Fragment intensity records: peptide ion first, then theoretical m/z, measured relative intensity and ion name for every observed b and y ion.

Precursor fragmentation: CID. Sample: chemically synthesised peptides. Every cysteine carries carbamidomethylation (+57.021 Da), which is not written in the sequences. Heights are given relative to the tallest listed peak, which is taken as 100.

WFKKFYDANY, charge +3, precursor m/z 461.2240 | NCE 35
182.0812;7 "y1"
296.1241;1 "y2"
334.1550;1 "b2"
367.1612;1 "y3"
369.2103;1 "b5++"
450.7420;1 "b6++"
460.7111;1 "y7++"
482.1881;1 "y4"
508.2554;1 "b7++"
524.7585;1 "y8++"
543.7740;2 "b8++"
590.3449;1 "b4"
598.2928;1 "y9++"
600.7955;100 "b9++"
645.2515;1 "y5"
737.4133;1 "b5"
792.3199;1 "y6"
900.4767;1 "b6"
920.4149;1 "y7"
1015.5036;1 "b7"
1086.5408;1 "b8"

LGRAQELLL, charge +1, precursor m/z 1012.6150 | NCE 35
327.2139;5 "b3"
398.2510;3 "b4"
487.3126;1 "y4"
526.3096;7 "b5"
615.3712;1 "y5"
655.3522;41 "b6"
686.4083;1 "y6"
768.4363;77 "b7"
842.5094;7 "y7"
881.5203;49 "b8"
899.5309;100 "y8"

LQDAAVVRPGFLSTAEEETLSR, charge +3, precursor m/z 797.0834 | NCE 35
242.1499;19 "b2"
262.1510;10 "y2"
303.1663;1 "y5++"
357.1768;29 "b3"
375.2350;9 "y3"
427.2481;9 "b8++"
428.2140;22 "b4"
432.2089;1 "y7++"
467.7274;2 "y8++"
475.7745;1 "b9++"
476.2827;21 "y4"
499.2511;18 "b5"
504.2853;1 "b10++"
518.2513;3 "y9++"
561.7673;4 "y10++"
577.8195;8 "b11++"
598.3195;30 "b6"
605.3253;27 "y5"
618.3093;3 "y11++"
634.3615;47 "b12++"
677.8775;25 "b13++"
691.8436;2 "y12++"
697.3879;21 "b7"
728.4014;23 "b14++"
734.3679;36 "y6"
763.9199;59 "b15++"
768.8807;100 "y14++"
853.4890;54 "b8"
863.4105;78 "y7"
934.4476;43 "y8"
950.5418;1 "b9"
1007.5632;2 "b10"
1035.4952;24 "y9"
1122.5273;32 "y10"
1154.6317;5 "b11"
1235.6113;8 "y11"
1267.7157;7 "b12"
1354.7478;3 "b13"
1439.7013;1 "y13"
1455.7954;1 "b14"
1526.8325;1 "b15"
1536.7540;12 "y14"

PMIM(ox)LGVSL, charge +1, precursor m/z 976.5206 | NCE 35
318.2024;2 "y3"
342.1846;3 "b3"
375.2238;1 "y4"
488.3079;2 "y5"
489.2200;18 "b4"
602.3041;23 "b5"
635.3433;4 "y6"
659.3255;20 "b6"
748.4274;3 "y7"
758.3939;100 "b7"
845.4260;47 "b8"
879.4678;1 "y8"

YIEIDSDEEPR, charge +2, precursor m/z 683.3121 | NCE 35
272.1717;18 "y2"
277.1547;31 "b2"
323.1456;1 "y5++"
366.6616;1 "y6++"
401.2143;8 "y3"
406.1973;38 "b3"
424.1750;5 "y7++"
480.7171;1 "y8++"
519.2813;16 "b4"
530.2569;8 "y4"
545.2384;7 "y9++"
601.7804;4 "y10++"
634.3083;15 "b5"
645.2839;9 "y5"
721.3403;3 "b6"
732.3159;27 "y6"
836.3672;4 "b7"
847.3428;78 "y7"
960.4269;55 "y8"
965.4099;6 "b8"
1089.4695;100 "y9"
1094.4524;16 "b9"
1191.5052;1 "b10"
1202.5536;1 "y10"

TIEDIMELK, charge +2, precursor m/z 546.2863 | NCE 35
215.1390;17 "b2"
260.1969;2 "y2"
317.1856;1 "y5++"
344.1816;3 "b3"
389.2395;4 "y3"
439.2204;1 "y7++"
459.2086;3 "b4"
495.7625;2 "y8++"
520.2800;7 "y4"
572.2926;2 "b5"
633.3640;3 "y5"
703.3331;3 "b6"
748.3909;11 "y6"
832.3757;2 "b7"
877.4335;100 "y7"
945.4598;4 "b8"
990.5176;1 "y8"